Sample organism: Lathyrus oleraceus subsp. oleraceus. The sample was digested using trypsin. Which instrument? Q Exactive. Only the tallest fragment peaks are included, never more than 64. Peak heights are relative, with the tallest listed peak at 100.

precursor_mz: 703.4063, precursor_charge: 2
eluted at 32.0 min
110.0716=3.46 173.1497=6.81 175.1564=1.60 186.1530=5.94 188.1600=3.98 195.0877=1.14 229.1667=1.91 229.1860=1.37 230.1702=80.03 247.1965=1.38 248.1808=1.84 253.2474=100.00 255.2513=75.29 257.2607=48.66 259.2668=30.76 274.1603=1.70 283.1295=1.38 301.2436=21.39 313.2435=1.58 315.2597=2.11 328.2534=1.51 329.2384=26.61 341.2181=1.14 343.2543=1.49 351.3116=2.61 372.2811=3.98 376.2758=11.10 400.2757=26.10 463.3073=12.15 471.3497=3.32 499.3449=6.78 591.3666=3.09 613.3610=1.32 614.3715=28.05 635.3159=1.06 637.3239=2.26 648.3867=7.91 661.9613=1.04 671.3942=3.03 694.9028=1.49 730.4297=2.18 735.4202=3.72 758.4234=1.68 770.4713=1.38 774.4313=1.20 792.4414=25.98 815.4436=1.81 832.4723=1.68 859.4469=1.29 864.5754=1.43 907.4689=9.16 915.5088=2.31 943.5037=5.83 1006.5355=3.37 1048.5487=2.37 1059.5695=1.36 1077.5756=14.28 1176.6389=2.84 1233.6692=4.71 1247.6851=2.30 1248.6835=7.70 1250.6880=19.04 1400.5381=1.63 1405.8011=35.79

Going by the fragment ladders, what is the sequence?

Precursor m/z 703.4063, charge 2+, neutral mass 1404.798 Da.

Reading the y ions from the C-terminus, with water plus a proton (19.018) as the start:
y1 376.2758: +357.2580 = K(+229.16)
y2 463.3073: +87.0315 = S
y3 591.3666: +128.0593 = Q
y4 648.3867: +57.0201 = G
y5 735.4202: +87.0335 = S
y6 792.4414: +57.0212 = G
y7 907.4689: +115.0275 = D
y8 1006.5355: +99.0666 = V
y9 1077.5756: +71.0401 = A
The whole peptide (MH+) lies 328.23 above the last y ion, matching V with the terminal +229.16

b-ion ladder, read starting at the N-terminus, from a single proton (1.007):
b1 329.2384: +328.2311 = V with the terminal +229.16
b2 400.2757: +71.0373 = A
b3 499.3449: +99.0692 = V
b4 614.3715: +115.0266 = D
b5 671.3942: +57.0227 = G
b6 758.4234: +87.0292 = S
b7 815.4436: +57.0202 = G
b8 943.5037: +128.0601 = Q
From the last b ion to the whole peptide (MH+, less water): 444.29 = tentatively K(+229.16) + S, order unknown

[+229.1629]-VAVDGSGQSK[+229.1629] is the matched peptide, and its calculated mass is 1404.798 Da.

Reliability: 99%
Identified fragments: 230.17 (tag ion) | 301.24 (a1) | 329.24 (b1) | 372.28 (a2) | 376.28 (y1) | 400.28 (b2) | 463.31 (y2) | 471.35 (a3) | 499.34 (b3) | 591.37 (y3) | 614.37 (b4) | 648.39 (y4) | 671.39 (b5) | 730.43 (a6) | 735.42 (y5) | 758.42 (b6) | 774.43 (y6-H2O) | 792.44 (y6) | 815.44 (b7) | 907.47 (y7) | 915.51 (a8) | 943.50 (b8) | 1006.54 (y8) | 1059.57 (y9-H2O) | 1077.58 (y9) | 1405.80 (precursor)